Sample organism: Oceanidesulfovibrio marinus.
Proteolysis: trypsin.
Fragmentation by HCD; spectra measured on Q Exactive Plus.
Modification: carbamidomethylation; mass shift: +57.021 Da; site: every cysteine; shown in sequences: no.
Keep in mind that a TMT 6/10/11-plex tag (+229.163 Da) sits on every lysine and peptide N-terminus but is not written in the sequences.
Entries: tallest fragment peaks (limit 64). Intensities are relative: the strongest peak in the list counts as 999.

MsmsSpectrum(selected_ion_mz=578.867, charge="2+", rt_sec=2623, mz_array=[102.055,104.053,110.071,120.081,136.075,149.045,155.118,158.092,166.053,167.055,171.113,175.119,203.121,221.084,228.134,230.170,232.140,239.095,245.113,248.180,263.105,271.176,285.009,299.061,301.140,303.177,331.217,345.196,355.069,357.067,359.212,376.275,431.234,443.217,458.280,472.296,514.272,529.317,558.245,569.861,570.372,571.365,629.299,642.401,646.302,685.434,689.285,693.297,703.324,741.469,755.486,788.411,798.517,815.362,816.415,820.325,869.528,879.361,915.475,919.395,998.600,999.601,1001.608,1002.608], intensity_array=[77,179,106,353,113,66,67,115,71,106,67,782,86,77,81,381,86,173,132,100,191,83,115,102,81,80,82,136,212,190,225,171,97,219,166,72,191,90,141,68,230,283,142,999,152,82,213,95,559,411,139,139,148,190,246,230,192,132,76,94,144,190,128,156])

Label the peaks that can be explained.
mz,ion
102.06,E immonium
158.09,y1-NH3
175.12,y1
230.17,tag ion
271.18,y2-NH3
331.22,a1
359.21,b1
472.30,b2
529.32,b3
569.86,prec-H2O++
642.40,b4
685.43,y6
755.49,b5
798.52,y7
869.53,b6

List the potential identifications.
- ELGLLNIR, very high

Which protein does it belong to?
DNA 3'-5' helicase (DQK91_12975, A0A6P1ZIV5), residues 105 to 112; it is shared, with other genes numbering 1.

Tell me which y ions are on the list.
y1, y6 and y7.